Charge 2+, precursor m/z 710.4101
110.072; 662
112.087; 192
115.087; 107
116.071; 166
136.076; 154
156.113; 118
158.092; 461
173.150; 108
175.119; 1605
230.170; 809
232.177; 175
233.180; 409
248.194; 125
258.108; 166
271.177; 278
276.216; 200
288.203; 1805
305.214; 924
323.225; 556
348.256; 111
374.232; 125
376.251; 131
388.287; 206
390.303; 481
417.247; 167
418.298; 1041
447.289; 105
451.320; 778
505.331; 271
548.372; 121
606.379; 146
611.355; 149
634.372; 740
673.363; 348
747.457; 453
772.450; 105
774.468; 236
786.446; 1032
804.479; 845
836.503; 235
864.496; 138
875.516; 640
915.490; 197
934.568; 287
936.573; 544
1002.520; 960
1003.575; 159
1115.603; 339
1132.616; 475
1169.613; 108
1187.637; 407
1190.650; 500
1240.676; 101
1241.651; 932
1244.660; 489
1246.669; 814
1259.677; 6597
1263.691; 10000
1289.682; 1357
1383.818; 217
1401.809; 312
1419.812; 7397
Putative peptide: (+304.21)-LSELGAQELR, high
PTMs: a TMTpro tag on the N-terminus; Chemical formula: C55[13C]7H107N15[15N]2O20; Precursor error: +0.2 ppm; Intensity explained: 41%; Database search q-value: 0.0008; Order taken from the database: none
Labelled peaks:
112.09 imm(R-NH3)
158.09 y1-NH3
175.12 y1
271.18 y2-NH3
288.20 y2
305.21 tag ion
390.30 a1
417.25 y3
418.30 b1
505.33 b2
606.38 a3
634.37 b3
673.36 y6
747.46 b4
786.45 y7
804.48 b5
875.52 b6
915.49 y8
1002.52 y9
1003.58 b7
1132.62 b8
1419.81 precursor

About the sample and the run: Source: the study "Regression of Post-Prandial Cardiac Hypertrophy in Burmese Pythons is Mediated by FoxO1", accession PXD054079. The sample under study is from Python bivittatus. Experimental condition: material: heart ventricle tissue; mixed: pooled feeding timepoints (TMT multiplex). The digest was prepared with trypsin. The peptides were measured on Q Exactive HF-X. Fragment m/z values are singly charged equivalents where a charge could be assigned, and as recorded otherwise.